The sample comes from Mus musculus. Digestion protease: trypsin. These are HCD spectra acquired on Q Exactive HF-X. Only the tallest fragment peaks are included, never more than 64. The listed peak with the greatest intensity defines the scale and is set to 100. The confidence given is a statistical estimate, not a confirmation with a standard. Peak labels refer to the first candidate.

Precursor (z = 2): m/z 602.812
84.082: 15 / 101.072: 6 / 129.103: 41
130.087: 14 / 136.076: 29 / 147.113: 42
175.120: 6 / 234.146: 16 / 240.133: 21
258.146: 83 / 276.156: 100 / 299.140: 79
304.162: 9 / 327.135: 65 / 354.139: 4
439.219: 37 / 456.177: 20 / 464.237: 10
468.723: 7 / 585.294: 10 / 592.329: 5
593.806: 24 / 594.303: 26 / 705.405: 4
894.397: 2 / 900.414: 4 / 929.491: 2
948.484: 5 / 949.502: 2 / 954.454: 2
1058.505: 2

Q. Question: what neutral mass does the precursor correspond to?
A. 1203.609 Da, where the mass equals 2 times (m/z − 1.00728).

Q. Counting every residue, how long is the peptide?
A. 10 amino acid residues.

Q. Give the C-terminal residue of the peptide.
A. K = lysine.

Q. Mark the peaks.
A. immonium K-NH3 84.082, a1 101.072, y1-H2O 129.103, y1-NH3 130.087, y1 147.113, y2 234.146, b3-NH3 354.139, y4 464.237, y5 592.329, parent-H2O 2+ 593.806, parent-NH3 2+ 594.303, y6 705.405, y8 948.484, b8-NH3 954.454, b9 1058.505

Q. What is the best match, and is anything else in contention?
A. QQNELKTESK
Est. probability: 0.99

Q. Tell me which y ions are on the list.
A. y1, y2, y4, y5, y6 and y8.

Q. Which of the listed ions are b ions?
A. b9.